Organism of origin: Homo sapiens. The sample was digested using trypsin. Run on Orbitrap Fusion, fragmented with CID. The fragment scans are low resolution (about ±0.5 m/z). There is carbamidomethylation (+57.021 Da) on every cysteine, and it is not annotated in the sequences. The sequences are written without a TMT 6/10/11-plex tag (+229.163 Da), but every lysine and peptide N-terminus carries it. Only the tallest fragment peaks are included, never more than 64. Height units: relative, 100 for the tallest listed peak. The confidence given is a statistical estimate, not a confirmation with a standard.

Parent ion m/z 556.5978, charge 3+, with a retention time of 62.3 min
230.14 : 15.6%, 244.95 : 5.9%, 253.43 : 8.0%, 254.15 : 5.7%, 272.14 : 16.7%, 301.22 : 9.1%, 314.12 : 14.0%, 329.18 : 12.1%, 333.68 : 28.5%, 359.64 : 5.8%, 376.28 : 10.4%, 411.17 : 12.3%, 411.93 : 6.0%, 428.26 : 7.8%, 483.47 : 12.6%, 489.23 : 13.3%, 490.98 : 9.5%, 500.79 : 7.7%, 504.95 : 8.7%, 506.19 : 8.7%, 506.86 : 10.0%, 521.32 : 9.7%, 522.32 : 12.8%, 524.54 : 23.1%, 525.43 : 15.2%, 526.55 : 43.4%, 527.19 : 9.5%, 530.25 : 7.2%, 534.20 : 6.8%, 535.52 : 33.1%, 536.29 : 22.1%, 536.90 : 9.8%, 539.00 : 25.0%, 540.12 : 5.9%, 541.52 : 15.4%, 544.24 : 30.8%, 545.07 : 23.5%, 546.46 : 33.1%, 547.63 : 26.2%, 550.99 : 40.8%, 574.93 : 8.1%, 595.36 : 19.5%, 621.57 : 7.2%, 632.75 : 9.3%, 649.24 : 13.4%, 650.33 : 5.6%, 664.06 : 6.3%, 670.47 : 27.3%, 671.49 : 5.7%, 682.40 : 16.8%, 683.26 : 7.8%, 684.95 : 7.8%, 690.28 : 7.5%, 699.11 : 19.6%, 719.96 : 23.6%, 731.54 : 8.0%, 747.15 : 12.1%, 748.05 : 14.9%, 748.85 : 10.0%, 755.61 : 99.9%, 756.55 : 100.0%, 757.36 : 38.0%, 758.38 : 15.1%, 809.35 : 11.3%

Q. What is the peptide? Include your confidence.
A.
  VCCCCSALRPR (very high)

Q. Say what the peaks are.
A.
mz,ion
272.14,y2
428.26,y3
541.52,y4
670.47,y10 2+
329.18,b1
489.23,b2
649.24,b3
809.35,b4
254.15,y2-H2O
301.22,a1
550.99,precursor-H2O 3+
650.33,b3 isotope